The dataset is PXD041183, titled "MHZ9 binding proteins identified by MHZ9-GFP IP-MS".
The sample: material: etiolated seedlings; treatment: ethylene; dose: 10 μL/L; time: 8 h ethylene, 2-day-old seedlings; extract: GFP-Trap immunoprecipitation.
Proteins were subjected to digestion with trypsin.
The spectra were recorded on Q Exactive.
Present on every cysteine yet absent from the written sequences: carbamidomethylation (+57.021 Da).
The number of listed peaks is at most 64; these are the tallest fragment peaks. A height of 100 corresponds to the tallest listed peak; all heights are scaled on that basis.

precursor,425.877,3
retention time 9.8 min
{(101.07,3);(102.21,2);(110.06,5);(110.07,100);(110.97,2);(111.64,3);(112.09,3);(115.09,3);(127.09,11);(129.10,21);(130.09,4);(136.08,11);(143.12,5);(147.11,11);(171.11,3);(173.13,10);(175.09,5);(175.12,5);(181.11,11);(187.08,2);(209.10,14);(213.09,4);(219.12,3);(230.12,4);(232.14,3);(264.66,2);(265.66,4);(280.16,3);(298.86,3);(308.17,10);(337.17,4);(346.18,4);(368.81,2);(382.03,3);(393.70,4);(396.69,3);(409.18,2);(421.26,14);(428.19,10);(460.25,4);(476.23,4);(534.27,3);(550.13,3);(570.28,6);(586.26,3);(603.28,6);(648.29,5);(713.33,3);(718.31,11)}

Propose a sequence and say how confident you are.
1. HAVLHDQENGR - 0.99

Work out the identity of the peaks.
101.07 immonium Q, 110.07 immonium H, 112.09 immonium R-NH3, 143.12 internal AV-CO, 171.11 internal AV, 175.12 y1+, 181.11 a2+, 209.10 b2+, 232.14 y2+, 308.17 b3+, 337.17 b6++, 346.18 y3+, 421.26 b4+, 428.19 y7++, 586.26 y5-NH3+, 603.28 y5+, 718.31 y6+

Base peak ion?
Identity of m/z 110.07: immonium H - the immonium ion of histidine.

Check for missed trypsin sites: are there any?
Missed cleavages: none.

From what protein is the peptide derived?
2-oxoglutarate dehydrogenase, mitochondrial (Os07g0695800, Q0D3B2), residues 660 to 670.